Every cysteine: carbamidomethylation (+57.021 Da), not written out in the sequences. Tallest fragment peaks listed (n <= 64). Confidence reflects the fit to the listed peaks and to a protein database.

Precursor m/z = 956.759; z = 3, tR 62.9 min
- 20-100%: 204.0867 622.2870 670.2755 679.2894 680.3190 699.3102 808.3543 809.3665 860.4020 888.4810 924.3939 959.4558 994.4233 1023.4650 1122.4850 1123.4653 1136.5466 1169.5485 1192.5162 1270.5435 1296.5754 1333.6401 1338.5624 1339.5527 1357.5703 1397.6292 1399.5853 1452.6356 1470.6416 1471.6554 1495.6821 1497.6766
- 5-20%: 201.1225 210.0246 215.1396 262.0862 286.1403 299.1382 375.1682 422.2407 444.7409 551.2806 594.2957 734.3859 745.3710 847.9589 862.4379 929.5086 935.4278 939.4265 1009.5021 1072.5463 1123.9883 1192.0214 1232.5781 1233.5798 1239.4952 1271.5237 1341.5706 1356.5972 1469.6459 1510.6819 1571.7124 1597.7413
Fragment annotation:
  422.2407 y3
  551.2806 y4
  680.3190 y5
  809.3665 y6
  924.3939 y7
  1023.4650 y8
  1136.5466 y9
  1296.5754 y10
  1397.6292 y11
  699.3102 y11²⁺
  1597.7413 y13
  1192.0214 y20²⁺
  286.1403 b3
  622.2870 b6
  808.3543 b8
  994.4233 b10
  1123.4653 b11
  1270.5435 b12
  1357.5703 b13
  679.2894 b13²⁺
  1470.6416 b14
  1571.7124 b15
  745.3710 y6-CH4SO
  860.4020 y7-CH4SO
  1072.5463 y9-CH4SO
  1232.5781 y10-CH4SO
  1339.5527 b13-H2O
  670.2755 b13-H2O²⁺
  1452.6356 b14-H2O
  594.2957 a6
  201.1225 SI internal
  215.1396 IT internal
  262.0862 TC internal
  375.1682 ITC internal
  1192.5162 y20²⁺+i
  1233.5798 y10-CH4SO+i
  1471.6554 b14+i
Putative peptide: ADVQAHGEGQ(+0.98)EFSITCLVDEEEM(+15.99)KK via the M+1 peak 90%
Mods: deamidation on Q10 and oxidation on M23
Chemical formula: C119H187N31O47S2
Theoretical neutral mass: 2866.2637 Da
Explained intensity: 67%
Backbone bonds with an ion: 17 of 24
Organism: Homo sapiens
Stretches of unproven order: A1-V3, Q4-A5, G7-E8, G9-Q10, M23-K25

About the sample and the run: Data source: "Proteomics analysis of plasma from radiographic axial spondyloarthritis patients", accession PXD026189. Sample origin: Homo sapiens. The digest was prepared with trypsin. The mass spectrometer used for acquisition was Q Exactive HF.